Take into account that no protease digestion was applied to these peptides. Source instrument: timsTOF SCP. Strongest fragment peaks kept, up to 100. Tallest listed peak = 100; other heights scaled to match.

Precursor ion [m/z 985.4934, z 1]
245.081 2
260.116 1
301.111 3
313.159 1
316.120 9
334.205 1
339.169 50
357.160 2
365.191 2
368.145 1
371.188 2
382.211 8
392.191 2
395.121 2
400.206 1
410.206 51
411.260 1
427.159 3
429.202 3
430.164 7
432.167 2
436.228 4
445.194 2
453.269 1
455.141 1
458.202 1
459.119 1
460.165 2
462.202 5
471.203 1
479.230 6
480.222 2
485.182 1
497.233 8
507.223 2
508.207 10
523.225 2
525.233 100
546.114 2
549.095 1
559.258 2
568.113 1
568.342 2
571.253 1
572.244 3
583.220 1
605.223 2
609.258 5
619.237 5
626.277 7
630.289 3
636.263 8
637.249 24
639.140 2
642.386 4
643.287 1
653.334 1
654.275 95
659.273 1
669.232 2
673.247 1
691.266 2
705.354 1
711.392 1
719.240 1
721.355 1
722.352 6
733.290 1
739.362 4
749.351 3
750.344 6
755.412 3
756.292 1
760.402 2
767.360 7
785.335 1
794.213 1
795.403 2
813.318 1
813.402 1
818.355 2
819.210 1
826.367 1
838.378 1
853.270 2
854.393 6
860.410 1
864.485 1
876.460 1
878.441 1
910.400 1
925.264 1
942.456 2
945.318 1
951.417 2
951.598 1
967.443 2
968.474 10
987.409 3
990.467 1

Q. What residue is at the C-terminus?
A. Leucine or isoleucine, L/I.

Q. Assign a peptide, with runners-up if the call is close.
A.
* [Gln->pyro-Glu]-QLNADEISL, very high, 99%

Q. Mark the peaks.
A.
m/z 245.081: internal DE
m/z 301.111: internal NAD
m/z 316.120: internal ADE
m/z 339.169: b3
m/z 382.211: a4
m/z 392.191: b4-H2O
m/z 410.206: b4
m/z 429.202: internal ADEI
m/z 430.164: internal NADE
m/z 445.194: internal DEIS
m/z 497.233: a5
m/z 507.223: b5-H2O
m/z 508.207: b5-NH3
m/z 525.233: b5
m/z 626.277: a6
m/z 636.263: b6-H2O
m/z 637.249: b6-NH3
m/z 654.275: b6
m/z 739.362: a7
m/z 749.351: b7-H2O
m/z 767.360: b7
m/z 854.393: b8

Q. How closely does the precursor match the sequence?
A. The m/z calculates to 985.4837, so the error is +9.9 ppm.

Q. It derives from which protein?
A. Eukaryotic translation initiation factor 4 gamma 2 (EIF4G2, P78344), residues 466 to 474.

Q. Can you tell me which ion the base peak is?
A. The annotation at m/z 525.233 is b5, which stands for the first 5 residues (QLNAD), charge 1+.